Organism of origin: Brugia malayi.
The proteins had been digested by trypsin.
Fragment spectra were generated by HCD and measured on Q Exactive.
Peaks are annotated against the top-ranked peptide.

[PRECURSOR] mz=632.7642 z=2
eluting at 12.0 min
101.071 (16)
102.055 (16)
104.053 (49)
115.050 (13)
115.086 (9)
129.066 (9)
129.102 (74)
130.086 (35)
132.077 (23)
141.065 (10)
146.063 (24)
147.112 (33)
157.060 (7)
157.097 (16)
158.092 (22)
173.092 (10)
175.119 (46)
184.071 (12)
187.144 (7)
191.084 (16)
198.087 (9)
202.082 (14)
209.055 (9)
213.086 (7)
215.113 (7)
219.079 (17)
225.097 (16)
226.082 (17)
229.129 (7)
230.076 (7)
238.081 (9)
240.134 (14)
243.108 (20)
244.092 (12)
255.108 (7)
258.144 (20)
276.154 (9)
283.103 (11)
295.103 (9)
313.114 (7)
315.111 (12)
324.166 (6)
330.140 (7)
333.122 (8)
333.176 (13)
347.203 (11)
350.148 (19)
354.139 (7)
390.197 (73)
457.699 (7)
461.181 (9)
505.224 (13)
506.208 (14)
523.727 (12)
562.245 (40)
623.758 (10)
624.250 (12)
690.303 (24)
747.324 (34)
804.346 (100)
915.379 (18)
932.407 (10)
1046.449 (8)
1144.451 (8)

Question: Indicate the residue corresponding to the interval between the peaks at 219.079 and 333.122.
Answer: The gap comes to 114.043. The residue that fits is asparagine (N), residue mass 114.043.

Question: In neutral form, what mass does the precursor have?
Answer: 1263.514 Da, found by subtracting 1.00728 from the m/z and multiplying the difference by 2.

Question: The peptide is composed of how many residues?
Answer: Residues: 14.

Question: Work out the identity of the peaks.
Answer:
101.071,imm Q
102.055,imm E
104.053,imm M
115.050,internal GG
129.066,internal GA
129.102,y1-H2O
130.086,y1-NH3
147.112,y1
184.071,internal SN-H2O
191.084,a2
202.082,internal SN
215.113,internal NQ-CO
219.079,b2
230.076,internal GDG
243.108,internal NQ
244.092,internal AGD
258.144,y2-H2O
276.154,y2
315.111,b3-H2O
330.140,internal SNQ
333.122,b3
333.176,y3
390.197,y4
457.699,y11-H2O++
461.181,b4
505.224,y5
523.727,y12++
562.245,y6
623.758,precursor-H2O++
624.250,precursor-NH3++
690.303,y8
747.324,y9
804.346,y10
915.379,y11-NH3
932.407,y11
1046.449,y12

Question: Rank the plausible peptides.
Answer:
1) MSNQGGGAGDGGEK (prob. 99%)

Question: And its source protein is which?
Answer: Bm3093, isoform a; Bm3093, isoform c (Bm3093, A0A1I9G6C5), residues 297 to 310; the same sequence is also encoded elsewhere (other genes: 1).

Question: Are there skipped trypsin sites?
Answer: No, none.

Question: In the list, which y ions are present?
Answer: y1, y2, y3, y4, y5, y6, y8, y9, y10, y11 and y12.

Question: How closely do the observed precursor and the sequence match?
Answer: A theoretical m/z of 632.7648 puts the error at -0.9 ppm.